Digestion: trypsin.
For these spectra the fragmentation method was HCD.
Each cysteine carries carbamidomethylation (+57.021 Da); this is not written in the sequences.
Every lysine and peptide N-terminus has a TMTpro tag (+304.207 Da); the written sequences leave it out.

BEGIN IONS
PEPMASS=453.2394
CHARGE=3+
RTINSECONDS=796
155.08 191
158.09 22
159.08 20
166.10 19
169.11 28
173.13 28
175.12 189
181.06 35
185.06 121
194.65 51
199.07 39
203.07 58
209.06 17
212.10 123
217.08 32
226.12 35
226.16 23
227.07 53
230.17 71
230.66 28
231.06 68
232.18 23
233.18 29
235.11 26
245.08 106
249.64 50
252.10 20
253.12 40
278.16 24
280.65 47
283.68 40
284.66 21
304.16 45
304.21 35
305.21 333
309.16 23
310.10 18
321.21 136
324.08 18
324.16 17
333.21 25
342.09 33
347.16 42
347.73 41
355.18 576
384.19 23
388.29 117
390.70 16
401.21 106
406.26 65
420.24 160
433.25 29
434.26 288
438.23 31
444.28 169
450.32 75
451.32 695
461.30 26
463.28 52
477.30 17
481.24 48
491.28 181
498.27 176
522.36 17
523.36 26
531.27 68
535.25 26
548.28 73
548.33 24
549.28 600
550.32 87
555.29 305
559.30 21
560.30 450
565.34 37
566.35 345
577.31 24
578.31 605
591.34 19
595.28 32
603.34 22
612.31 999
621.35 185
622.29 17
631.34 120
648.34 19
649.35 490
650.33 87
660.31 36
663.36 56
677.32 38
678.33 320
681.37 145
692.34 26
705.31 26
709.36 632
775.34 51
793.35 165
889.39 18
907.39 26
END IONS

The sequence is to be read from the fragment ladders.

Precursor record: m/z 453.2394 | charge 3+ | neutral mass 1356.696 Da.

y series, C-terminal residue first, counted from water plus a proton (19.018):
y1 175.12: +156.10 = R
y2 304.16: +129.04 = E
y3 401.21: +97.05 = P
y4 498.27: +97.06 = P
y5 555.29: +57.02 = G
y6 612.31: +57.02 = G
y7 709.36: +97.05 = P
End of the y ladder to MH+: 648.34 = residues not identified by this step

b ladder as read from the N-terminus, with a proton (1.007) as the base:
b1 420.24: +419.23 = D with the terminal +304.21
b2 491.28: +71.04 = A
b3 578.31: +87.03 = S
b4 649.35: +71.04 = A

Peptide matched to the spectrum: DASAPGGPPER, computed mass 1356.696 Da.

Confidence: 0.99
Ions assigned:
int PG: 155.08
y1-NH3+: 158.09
int AS: 159.08
y1+: 175.12
int PGG: 212.10
int APG: 226.12
y4++: 249.64
y2+: 304.16
cleaved tag: 305.21
int PGGP: 309.16
int PPE: 324.16
y7++: 355.18
y3-NH3+: 384.19
y8++: 390.70
y3+: 401.21
b1+: 420.24
a2+: 463.28
y4-NH3+: 481.24
b2+: 491.28
y4+: 498.27
int PGGPPE: 535.25
a3+: 550.32
y5+: 555.29
b3-H2O+: 560.30
b3+: 578.31
y6-NH3+: 595.28
y6+: 612.31
a4+: 621.35
b4-H2O+: 631.34
b4+: 649.35
y7-NH3+: 692.34
y7+: 709.36